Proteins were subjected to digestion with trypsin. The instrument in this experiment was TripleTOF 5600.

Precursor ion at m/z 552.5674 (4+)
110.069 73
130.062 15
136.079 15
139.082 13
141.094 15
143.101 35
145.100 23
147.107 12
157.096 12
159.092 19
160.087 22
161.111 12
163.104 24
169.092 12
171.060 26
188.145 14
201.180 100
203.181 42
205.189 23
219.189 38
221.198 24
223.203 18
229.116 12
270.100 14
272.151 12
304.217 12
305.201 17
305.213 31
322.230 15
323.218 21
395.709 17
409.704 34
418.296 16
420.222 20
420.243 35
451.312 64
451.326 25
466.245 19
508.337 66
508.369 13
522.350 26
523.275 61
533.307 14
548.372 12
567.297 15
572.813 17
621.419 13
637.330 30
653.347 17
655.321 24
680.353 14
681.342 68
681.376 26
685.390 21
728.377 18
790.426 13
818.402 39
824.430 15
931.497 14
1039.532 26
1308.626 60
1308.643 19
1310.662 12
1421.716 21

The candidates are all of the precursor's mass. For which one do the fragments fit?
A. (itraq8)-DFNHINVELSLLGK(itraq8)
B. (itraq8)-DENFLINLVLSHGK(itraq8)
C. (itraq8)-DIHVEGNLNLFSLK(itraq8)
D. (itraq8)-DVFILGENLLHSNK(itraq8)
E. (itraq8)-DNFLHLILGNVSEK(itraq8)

(A)

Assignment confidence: 99%
Explained peaks:
110.069,imm. H
305.213,cleaved tag
409.704,b4^2+
420.243,b1
451.312,y1
466.245,b5^2+
508.337,y2
523.275,b6^2+
567.297,b2
572.813,b7^2+
621.419,y3
637.330,b8^2+
653.347,a3
681.342,b3
728.377,b10-H2O^2+
818.402,b4
931.497,b5